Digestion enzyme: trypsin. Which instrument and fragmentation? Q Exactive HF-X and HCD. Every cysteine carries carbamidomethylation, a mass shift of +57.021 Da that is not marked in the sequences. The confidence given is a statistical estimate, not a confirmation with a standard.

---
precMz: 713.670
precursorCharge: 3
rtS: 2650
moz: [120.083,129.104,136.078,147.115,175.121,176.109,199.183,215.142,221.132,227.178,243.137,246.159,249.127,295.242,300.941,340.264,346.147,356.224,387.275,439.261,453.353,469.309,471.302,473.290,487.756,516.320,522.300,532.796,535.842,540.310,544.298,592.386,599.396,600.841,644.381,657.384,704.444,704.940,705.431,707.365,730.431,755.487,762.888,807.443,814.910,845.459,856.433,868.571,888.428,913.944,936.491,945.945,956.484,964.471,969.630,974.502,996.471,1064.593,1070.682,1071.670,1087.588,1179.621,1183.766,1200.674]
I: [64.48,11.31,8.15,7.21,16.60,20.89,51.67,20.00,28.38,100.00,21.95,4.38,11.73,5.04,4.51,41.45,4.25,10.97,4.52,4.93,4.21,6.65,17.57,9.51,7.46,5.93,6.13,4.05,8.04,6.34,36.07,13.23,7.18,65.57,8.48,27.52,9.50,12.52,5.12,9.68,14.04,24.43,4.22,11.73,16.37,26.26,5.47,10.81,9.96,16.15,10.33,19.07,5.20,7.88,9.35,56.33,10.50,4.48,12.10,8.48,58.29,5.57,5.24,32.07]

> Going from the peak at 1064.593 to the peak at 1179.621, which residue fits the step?
The difference is 115.028, which corresponds to aspartate (D), residue mass 115.027.

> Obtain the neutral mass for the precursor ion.
Evaluating 3 × (m/z − 1.00728) gives 2137.988 Da.

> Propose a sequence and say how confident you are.
FTDM[+15.9949]SQAYDKEYQEIVR (confidence 99%)

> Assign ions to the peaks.
mz,ion
120.083,immonium F
136.078,immonium Y
175.121,y1
221.132,a2
249.127,b2
346.147,b3-H2O
387.275,y3
516.320,y4
532.796,y8^2
644.381,y5
707.365,y11^2
762.888,y12-NH3^2
807.443,y6
814.910,y13^2
856.433,y14-CH4SO^2
888.428,y14^2
913.944,y15-CH4SO^2
936.491,y7
945.945,y15^2
964.471,y16-CH4SO^2
996.471,y16^2
1064.593,y8
1179.621,y9
Probably co-isolated: ILIIEDEKNLAR/2 at m/z 713.93, with b2 227.178, y2 246.159, b3 340.264, b4 453.353, y4 473.290, y6 730.431, y7 845.459, y8 974.502, y9 1087.588, y10 1200.674